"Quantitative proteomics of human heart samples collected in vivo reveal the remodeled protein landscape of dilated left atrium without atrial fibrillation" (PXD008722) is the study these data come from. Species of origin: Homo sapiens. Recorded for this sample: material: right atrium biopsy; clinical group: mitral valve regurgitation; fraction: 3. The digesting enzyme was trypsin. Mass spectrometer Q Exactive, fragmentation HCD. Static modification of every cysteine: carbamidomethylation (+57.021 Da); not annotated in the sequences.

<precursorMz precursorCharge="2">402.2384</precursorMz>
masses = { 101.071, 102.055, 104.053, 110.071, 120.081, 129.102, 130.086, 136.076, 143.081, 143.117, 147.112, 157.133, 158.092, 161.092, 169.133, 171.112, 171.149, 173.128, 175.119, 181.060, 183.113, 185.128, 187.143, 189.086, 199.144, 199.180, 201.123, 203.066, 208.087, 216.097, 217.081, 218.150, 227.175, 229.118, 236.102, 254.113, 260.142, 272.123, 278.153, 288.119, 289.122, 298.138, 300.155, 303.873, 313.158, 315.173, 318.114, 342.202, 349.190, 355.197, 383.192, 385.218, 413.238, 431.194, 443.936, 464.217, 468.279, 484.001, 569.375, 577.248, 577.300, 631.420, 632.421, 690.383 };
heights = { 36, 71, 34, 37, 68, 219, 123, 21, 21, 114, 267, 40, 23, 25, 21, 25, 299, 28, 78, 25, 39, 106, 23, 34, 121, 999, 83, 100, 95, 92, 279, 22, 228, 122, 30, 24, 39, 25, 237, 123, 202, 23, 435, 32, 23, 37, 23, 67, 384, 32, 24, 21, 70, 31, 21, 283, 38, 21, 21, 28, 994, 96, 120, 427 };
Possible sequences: {"LLLDAMK": "high, 99%"}
PTMs: none
Elemental formula: C36H66N8O10S
Explained intensity: 65%
Bonds covered: 6 of 6
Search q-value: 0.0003
Taxon: Homo sapiens
Residues whose order the peaks leave open: none
Assigned peaks: 147.112 -> y1, 278.153 -> y2, 349.190 -> y3, 464.217 -> y4, 577.300 -> y5, 690.383 -> y6, 227.175 -> b2, 129.102 -> y1-H2O, 130.086 -> y1-NH3, 260.142 -> y2-H2O, 199.180 -> a2, 201.123 -> LD-CO internal, 229.118 -> LD internal, 300.155 -> LDA internal, 318.114 -> DAM internal, 342.202 -> LLD internal, 413.238 -> LLDA internal, 431.194 -> LDAM internal, 104.053 -> immonium M